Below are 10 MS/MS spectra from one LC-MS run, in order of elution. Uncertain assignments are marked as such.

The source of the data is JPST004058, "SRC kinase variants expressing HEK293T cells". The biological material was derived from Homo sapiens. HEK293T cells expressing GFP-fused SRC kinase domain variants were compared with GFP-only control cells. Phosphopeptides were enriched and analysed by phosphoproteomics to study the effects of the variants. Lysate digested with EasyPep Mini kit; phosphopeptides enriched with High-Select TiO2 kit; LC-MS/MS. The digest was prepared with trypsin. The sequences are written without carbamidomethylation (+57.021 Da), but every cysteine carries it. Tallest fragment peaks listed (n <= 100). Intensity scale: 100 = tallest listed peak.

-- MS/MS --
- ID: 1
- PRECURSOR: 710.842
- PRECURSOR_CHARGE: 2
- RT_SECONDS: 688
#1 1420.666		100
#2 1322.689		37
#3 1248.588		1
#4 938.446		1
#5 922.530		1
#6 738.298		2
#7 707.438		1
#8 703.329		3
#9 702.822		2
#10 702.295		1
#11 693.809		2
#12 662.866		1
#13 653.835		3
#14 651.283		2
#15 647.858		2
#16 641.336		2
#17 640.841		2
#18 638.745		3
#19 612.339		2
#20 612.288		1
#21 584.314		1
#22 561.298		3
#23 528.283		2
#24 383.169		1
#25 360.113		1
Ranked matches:
* NSVTPLASPEPT[+79.9663]K - 50%
* NSVTPLAS[+79.9663]PEPTK - 40%
Same sequence; the site is what is uncertain.
Marked peaks (top candidate):
612.339,b6
651.283,y5
738.298,y6
1420.666,precursor

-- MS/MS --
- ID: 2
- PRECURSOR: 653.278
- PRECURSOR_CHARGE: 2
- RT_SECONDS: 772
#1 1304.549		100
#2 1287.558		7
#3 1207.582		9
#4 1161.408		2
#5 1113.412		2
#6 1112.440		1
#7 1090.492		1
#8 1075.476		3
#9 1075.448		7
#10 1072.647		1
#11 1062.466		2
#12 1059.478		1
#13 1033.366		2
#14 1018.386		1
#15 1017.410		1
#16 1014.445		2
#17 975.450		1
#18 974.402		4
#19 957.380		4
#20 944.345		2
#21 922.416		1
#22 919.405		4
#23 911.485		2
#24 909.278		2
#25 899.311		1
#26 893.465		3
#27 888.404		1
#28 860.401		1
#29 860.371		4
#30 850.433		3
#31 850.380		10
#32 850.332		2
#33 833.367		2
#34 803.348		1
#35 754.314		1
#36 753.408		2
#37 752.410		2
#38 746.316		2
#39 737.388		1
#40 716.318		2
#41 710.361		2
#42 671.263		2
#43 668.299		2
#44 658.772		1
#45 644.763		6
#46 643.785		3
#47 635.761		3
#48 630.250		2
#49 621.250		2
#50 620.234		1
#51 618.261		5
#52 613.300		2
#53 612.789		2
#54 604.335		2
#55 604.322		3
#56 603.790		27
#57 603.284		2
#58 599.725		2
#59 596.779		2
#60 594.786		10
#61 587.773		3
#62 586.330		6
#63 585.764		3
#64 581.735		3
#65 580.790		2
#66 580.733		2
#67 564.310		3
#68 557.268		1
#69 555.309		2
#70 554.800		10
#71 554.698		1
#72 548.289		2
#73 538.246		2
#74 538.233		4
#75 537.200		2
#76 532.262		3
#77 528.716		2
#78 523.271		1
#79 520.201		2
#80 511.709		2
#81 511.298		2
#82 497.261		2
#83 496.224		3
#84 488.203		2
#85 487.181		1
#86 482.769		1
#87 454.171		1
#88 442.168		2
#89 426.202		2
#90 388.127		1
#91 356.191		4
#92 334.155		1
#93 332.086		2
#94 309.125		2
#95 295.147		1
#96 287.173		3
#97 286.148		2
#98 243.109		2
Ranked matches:
* TETNGGQVTY[+79.9663]R - 90%
Marked peaks:
538.233,y9++
618.261,y4
644.763,precursor-NH3++
671.263,b7-NH3
746.316,y5
803.348,y6
860.371,y7
888.404,b9
957.380,y8-NH3
974.402,y8
1075.448,y9
1113.412,b10-H2O

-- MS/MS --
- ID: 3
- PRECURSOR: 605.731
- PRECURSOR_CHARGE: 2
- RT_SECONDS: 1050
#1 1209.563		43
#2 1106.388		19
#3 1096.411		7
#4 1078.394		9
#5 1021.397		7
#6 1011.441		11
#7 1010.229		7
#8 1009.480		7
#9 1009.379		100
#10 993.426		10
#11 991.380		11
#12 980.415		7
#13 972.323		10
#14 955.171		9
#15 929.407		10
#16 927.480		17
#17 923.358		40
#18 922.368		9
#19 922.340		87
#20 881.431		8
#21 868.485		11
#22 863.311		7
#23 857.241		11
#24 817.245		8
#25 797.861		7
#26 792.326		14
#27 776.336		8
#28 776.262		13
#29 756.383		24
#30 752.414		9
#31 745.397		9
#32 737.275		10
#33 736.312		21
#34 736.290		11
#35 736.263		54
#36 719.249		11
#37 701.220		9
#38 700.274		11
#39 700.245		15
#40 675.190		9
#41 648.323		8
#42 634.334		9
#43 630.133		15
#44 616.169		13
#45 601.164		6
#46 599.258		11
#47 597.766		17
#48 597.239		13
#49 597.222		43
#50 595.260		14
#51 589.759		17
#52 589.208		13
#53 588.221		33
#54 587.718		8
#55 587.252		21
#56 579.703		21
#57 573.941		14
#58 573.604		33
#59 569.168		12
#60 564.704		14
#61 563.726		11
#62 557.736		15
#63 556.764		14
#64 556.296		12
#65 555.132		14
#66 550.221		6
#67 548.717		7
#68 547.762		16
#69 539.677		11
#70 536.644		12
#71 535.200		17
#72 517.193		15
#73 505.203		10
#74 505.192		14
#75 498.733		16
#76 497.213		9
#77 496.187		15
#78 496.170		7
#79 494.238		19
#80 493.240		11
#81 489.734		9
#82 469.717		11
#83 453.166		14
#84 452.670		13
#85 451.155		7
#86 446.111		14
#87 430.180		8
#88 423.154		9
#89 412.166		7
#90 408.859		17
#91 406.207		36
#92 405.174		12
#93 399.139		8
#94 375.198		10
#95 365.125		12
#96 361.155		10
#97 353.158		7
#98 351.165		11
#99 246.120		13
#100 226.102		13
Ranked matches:
* NSSWY[+79.9663]SSGSR - 98%
Marked peaks:
406.207,y4
452.670,y7-H2O++
453.166,y7-NH3++
493.240,y5
496.187,y8-H2O++
505.192,y8++
548.717,y9++
597.222,precursor-NH3++
719.249,y6-NH3
736.263,y6
922.340,y7
991.380,y8-H2O
1009.379,y8
1078.394,y9-H2O
1096.411,y9

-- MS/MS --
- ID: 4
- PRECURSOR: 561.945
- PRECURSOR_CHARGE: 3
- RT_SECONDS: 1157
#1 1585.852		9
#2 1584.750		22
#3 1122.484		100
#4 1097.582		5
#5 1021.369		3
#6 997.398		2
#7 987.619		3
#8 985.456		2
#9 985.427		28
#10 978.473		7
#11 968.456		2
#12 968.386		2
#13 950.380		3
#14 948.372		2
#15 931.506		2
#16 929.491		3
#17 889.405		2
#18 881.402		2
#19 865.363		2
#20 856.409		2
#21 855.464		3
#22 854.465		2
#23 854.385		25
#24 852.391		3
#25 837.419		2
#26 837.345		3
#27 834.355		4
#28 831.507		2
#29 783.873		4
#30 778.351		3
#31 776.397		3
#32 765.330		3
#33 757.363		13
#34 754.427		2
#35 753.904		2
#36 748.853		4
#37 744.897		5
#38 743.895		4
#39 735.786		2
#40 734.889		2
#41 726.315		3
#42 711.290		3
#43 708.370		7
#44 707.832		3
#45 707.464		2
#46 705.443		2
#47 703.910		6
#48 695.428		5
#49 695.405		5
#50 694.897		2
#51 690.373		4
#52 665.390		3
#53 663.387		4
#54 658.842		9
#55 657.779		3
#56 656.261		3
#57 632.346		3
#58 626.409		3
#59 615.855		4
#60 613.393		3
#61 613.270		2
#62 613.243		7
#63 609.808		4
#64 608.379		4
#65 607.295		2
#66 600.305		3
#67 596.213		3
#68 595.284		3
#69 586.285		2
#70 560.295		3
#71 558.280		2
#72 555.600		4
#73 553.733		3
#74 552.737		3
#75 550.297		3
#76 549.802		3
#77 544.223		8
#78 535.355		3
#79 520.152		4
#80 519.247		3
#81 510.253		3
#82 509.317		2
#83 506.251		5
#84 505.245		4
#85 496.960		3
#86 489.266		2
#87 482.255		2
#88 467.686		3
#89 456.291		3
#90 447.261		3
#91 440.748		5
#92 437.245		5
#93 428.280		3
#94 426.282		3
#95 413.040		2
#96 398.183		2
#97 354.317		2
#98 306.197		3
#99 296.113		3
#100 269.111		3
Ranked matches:
* VAVVRT[+79.9663]PPKS[+79.9663]PSSAK - 95%
Marked peaks:
440.748,y9-H3PO4++
489.266,y5
505.245,y13+++
558.280,y6-H3PO4
608.379,b6-H3PO4
656.261,y6
658.842,y12-H3PO4++
705.443,b7-H3PO4
707.832,y12++
708.370,y13-H3PO4++
743.895,y14-H3PO4++
748.853,y13-NH3++
757.363,y13++
783.873,y14-H2O++
881.402,y8
978.473,y9
1097.582,b10-H3PO4
1584.750,y14

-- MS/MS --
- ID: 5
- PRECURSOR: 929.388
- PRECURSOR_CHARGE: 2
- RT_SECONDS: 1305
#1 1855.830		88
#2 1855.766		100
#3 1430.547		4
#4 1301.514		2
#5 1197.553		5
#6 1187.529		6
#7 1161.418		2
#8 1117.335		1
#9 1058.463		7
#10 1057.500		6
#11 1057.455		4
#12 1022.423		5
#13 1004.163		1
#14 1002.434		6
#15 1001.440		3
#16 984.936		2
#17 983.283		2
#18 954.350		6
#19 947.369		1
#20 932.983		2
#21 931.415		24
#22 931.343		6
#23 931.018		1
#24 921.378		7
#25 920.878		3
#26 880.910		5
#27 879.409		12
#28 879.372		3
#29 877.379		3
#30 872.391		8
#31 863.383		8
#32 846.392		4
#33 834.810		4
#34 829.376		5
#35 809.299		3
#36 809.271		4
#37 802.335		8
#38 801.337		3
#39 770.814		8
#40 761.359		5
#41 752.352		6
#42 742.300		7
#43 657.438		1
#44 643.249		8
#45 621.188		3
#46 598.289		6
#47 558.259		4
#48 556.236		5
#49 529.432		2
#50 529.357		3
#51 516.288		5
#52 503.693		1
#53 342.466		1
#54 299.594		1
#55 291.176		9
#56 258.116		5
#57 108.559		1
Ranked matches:
* AVEQEDELSDVSQGGS[+79.9663]K - 75%
* AVEQEDELSDVS[+79.9663]QGGSK - 15%
Same sequence; the site is what is uncertain.
Marked peaks (top candidate):
643.249,y6
742.300,y7
770.814,y14-H2O++
801.337,b7
846.392,y9-H3PO4
920.878,precursor-NH3++
921.378,precursor-NH3++ iso1
1001.440,b9
1057.455,y10
1301.514,y12
1430.547,y13

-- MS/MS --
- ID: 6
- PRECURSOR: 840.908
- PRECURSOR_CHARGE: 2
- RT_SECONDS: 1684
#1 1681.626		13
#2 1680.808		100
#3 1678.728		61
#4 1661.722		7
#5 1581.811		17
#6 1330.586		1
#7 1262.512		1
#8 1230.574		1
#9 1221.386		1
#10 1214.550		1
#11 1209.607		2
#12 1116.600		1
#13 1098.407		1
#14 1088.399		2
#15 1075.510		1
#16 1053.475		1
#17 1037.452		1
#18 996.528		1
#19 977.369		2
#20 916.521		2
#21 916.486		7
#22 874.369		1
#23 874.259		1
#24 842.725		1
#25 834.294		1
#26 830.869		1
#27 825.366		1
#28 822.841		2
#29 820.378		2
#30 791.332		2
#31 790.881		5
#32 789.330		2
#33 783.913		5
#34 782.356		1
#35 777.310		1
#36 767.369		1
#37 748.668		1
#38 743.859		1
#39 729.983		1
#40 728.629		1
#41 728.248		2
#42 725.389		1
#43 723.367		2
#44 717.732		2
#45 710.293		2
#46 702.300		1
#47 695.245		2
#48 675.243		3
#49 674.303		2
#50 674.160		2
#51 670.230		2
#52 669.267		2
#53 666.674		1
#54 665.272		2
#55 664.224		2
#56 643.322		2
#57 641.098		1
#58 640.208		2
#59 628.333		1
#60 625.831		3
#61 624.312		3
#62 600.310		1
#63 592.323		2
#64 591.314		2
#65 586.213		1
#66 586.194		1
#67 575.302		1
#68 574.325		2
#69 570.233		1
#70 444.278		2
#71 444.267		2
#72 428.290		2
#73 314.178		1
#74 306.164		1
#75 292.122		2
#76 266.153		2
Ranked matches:
* KIDPSSS[+79.9663]LEAEPLSK - 55%
Marked peaks:
444.278,y4
628.333,b6
777.310,b7-H2O
1037.452,b9
1053.475,y9
1680.808,precursor

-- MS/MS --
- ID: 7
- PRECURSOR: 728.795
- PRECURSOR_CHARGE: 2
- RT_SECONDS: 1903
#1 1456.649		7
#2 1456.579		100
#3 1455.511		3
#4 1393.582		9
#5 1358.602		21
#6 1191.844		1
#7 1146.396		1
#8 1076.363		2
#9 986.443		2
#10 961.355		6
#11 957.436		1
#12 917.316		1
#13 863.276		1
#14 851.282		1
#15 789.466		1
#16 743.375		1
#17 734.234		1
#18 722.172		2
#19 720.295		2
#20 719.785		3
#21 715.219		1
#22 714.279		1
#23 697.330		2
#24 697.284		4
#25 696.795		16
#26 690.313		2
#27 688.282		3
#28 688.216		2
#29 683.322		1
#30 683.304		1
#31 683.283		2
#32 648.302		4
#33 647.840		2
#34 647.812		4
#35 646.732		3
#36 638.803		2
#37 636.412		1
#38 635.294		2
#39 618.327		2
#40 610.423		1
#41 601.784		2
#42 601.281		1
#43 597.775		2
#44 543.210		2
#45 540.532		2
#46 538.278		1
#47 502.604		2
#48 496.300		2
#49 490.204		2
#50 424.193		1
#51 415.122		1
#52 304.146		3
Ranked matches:
* RM[+15.9949]S[+79.9663]DEFVDSFK - 90%
Marked peaks:
304.146,b2
646.732,b10-H2O++
696.795,precursor-CH4SO++
715.219,b5
719.785,precursor-H2O++
720.295,precursor-NH3++
961.355,b7
986.443,y8
1076.363,b8
1146.396,b9-NH3

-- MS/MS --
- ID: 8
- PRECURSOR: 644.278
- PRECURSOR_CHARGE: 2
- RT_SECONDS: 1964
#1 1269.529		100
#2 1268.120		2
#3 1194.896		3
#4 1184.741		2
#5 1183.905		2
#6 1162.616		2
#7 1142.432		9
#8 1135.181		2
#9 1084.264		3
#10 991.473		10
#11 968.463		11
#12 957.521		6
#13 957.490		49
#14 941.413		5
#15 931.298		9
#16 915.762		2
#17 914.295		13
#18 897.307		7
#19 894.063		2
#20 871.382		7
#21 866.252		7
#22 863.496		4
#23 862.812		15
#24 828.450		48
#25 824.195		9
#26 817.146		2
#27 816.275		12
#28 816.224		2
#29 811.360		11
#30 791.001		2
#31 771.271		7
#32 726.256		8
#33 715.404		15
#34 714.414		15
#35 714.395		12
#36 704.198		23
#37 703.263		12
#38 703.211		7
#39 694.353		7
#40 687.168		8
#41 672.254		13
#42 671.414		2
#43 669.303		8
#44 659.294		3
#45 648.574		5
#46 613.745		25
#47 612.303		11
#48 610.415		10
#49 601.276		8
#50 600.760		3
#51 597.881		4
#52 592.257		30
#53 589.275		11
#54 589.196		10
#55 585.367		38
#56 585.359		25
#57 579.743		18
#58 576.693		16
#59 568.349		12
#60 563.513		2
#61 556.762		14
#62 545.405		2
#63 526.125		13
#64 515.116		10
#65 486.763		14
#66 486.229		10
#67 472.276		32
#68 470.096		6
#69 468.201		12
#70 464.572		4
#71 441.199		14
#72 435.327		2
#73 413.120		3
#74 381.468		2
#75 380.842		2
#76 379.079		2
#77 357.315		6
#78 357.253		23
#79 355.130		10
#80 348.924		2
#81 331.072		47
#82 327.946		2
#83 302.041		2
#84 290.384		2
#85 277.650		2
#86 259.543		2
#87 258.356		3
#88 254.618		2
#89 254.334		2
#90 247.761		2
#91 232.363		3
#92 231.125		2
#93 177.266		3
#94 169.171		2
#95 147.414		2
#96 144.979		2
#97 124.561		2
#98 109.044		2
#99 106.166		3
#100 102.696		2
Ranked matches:
* SY[+79.9663]ENELDPLK - 98%
Marked peaks:
331.072,b2
357.253,y3
472.276,y4
585.359,y5
592.257,y9-NH3++
600.760,y9++
703.211,b5
714.395,y6
816.275,b6
828.450,y7
914.295,b7-NH3
931.298,b7
957.490,y8

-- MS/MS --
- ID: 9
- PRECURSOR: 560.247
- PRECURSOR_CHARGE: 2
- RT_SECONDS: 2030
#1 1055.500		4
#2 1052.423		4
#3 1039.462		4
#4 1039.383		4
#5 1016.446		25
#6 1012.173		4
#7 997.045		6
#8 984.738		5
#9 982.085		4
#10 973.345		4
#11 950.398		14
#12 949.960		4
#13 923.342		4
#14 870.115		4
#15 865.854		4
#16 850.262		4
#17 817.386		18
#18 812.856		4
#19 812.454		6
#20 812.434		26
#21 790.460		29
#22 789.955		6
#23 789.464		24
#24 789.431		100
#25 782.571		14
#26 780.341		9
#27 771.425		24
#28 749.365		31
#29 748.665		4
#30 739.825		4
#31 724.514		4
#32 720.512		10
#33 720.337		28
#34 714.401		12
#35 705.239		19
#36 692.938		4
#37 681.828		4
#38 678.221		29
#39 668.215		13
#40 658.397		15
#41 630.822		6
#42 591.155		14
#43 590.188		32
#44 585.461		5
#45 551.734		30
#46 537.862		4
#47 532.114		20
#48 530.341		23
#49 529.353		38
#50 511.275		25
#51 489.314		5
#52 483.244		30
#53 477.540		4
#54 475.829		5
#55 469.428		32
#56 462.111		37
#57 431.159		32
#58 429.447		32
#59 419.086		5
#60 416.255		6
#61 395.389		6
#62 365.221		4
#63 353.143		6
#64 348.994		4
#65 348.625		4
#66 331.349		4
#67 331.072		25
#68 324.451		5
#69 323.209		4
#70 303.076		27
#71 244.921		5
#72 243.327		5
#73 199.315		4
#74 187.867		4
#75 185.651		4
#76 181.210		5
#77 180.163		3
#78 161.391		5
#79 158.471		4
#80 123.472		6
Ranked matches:
* SY[+79.9663]MELLQR - 95%
Marked peaks:
303.076,a2
331.072,b2
416.255,y3
462.111,b3
529.353,y4
551.734,precursor-NH3++
591.155,b4
658.397,y5
771.425,y6-H2O
789.431,y6

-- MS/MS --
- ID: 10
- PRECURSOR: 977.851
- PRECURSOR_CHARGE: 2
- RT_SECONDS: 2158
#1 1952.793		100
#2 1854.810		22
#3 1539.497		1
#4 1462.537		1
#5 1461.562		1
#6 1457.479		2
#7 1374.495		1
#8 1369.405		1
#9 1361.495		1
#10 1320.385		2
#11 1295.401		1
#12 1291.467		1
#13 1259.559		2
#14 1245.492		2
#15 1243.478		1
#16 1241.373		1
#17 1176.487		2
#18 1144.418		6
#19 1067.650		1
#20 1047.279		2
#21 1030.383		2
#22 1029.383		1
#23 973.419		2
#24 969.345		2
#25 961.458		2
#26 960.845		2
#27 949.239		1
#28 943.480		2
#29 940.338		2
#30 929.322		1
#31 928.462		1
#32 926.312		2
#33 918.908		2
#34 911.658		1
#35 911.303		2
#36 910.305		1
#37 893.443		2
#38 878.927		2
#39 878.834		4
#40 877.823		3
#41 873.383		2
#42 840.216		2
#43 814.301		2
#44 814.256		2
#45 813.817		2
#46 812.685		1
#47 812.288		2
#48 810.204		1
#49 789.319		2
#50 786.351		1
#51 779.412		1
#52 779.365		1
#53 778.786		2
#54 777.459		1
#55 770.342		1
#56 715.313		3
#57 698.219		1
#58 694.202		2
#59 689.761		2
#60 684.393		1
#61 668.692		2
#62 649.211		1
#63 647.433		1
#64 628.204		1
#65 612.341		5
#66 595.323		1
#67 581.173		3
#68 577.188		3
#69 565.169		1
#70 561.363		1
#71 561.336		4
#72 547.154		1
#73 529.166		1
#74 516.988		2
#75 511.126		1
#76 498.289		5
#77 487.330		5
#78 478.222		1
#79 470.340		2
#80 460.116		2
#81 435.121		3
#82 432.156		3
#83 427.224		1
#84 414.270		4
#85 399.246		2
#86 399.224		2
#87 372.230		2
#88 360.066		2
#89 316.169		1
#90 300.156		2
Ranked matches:
* IIEEDDAY[+79.9663]DFSTDY[+79.9663]V - 65%
* IIEEDDAY[+79.9663]DFST[+79.9663]DYV - 20%
Same sequence; the site is what is uncertain.
Marked peaks (top candidate):
577.188,y4
715.313,b6
786.351,b7
926.312,y7
969.345,precursor-NH3++
1029.383,b8
1144.418,b9
1291.467,b10
1461.562,b12-H2O